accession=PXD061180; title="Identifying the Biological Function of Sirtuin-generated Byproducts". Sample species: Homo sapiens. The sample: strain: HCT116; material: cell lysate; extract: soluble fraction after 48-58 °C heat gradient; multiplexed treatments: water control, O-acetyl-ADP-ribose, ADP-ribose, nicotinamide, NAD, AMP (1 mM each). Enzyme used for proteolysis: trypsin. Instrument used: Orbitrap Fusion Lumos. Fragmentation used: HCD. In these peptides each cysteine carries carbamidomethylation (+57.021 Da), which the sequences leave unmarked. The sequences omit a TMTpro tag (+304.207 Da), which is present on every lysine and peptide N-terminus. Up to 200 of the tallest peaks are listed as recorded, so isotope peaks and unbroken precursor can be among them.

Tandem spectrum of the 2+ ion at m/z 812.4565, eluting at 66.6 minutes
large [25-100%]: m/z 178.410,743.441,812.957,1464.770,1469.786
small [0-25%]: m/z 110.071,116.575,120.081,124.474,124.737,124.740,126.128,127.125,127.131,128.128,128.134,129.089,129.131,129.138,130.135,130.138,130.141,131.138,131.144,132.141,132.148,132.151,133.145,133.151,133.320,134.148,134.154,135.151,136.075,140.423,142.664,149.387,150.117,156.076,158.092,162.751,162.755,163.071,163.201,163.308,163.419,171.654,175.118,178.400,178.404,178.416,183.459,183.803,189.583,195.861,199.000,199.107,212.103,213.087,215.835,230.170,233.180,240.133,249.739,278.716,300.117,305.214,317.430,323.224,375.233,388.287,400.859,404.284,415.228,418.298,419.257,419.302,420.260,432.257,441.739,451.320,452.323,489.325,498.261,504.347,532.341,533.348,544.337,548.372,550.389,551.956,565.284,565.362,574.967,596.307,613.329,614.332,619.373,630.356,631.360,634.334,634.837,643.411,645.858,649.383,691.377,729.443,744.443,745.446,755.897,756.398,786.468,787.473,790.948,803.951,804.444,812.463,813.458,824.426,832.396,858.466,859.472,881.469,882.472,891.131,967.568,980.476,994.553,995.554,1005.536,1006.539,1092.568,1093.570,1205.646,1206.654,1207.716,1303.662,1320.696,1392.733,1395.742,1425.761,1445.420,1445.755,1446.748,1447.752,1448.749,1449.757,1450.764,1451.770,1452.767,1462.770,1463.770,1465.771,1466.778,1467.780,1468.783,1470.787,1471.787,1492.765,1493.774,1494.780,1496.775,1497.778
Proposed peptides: {"NLSFDIPTGSLR": 0.99}
Modifications: only the fixed ones
Elemental formula: C66[13C]7H119N17[15N]2O22
Calculated mass: 1622.8953 Da
Error: +2.0 ppm
Bond coverage: 9 of 11
Protein match: Intermembrane lipid transfer protein VPS13D (VPS13D, Q5THJ4)
Position in protein: 1025-1036
Organism: Homo sapiens
Precursor neutral mass: 1622.898 Da
Residues the ladder does not order: P7-T8, S10-L11
Assigned peaks: 120.081 (Imm-F); 126.128 (reporter ion); 127.125 (reporter ion); 127.131 (reporter ion); 128.128 (reporter ion); 128.134 (reporter ion); 129.131 (reporter ion); 129.138 (reporter ion); 130.135 (reporter ion); 130.138 (reporter ion); 130.141 (reporter ion); 131.138 (reporter ion); 131.144 (reporter ion); 132.141 (reporter ion); 132.148 (reporter ion); 132.151 (reporter ion); 133.145 (reporter ion); 133.151 (reporter ion); 134.148 (reporter ion); 134.154 (reporter ion); 135.151 (reporter ion); 158.092 (y1-NH3); 175.118 (y1); 305.214 (intact tag); 375.233 (y3); 415.228 (y4-NH3); 419.257 (b1); 420.260 (b1 iso1); 432.257 (y4); 504.347 (a2); 532.341 (b2); 533.348 (b2 iso1); 613.329 (y6-NH3); 619.373 (b3); 630.356 (y6); 631.360 (y6 iso1); 743.441 (y7); 744.443 (y7 iso1); 745.446 (y7 iso2); 858.466 (y8); 859.472 (y8 iso1); 881.469 (b5); 994.553 (b6); 1005.536 (y9); 1092.568 (y10); 1205.646 (y11)